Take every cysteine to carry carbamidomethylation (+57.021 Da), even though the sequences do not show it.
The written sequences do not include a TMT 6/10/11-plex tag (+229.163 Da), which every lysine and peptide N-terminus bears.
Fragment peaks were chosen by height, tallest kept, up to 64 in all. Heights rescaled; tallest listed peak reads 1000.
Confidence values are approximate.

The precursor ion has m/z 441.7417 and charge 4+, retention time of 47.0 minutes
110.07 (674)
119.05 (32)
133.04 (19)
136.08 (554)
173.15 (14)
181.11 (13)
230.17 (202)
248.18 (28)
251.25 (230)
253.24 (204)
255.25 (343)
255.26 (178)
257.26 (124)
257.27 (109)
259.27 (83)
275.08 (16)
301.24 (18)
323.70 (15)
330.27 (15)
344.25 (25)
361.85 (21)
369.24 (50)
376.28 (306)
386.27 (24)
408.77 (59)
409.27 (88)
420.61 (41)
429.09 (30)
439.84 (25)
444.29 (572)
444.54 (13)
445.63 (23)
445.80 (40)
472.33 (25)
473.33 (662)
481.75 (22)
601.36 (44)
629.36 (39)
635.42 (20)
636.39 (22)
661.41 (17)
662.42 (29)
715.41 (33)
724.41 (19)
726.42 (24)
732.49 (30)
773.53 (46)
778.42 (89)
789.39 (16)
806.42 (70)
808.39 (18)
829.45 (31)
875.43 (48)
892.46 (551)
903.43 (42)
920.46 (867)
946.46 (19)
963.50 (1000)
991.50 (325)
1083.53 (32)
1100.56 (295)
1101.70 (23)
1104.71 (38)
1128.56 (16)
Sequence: RPYCNAHYPK
Confidence: 99%
PTMs: only the fixed ones; Formula: C74[13C]8H124N20[15N]2O19S; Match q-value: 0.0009; Precursor neutral mass: 1762.938 Da; Order not fixed by the main ion series: P2-Y3
Labelled peaks: Imm-H = 110.07, Imm-C(cam) = 133.04, Imm-Y = 136.08, whole tag = 230.17, internal-CN = 275.08, b3++ = 323.70, y1 = 376.28, b1 = 386.27, y2 = 473.33, b3-NH3 = 629.36, y3 = 636.39, a4 = 778.42, b4-NH3 = 789.39, b4 = 806.42, a5 = 892.46, b5-NH3 = 903.43, b5 = 920.46, a6 = 963.50, b6 = 991.50, a7 = 1100.56, b7 = 1128.56

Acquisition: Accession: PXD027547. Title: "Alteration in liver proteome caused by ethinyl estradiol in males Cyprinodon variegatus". The biological material was derived from Cyprinodon variegatus. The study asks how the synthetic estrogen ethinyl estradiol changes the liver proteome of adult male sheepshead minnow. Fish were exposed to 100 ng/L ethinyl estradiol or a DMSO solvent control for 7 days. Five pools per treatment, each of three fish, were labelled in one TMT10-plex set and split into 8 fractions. Peptides were produced with trypsin as the protease. Acquisition instrument: LTQ Orbitrap Elite.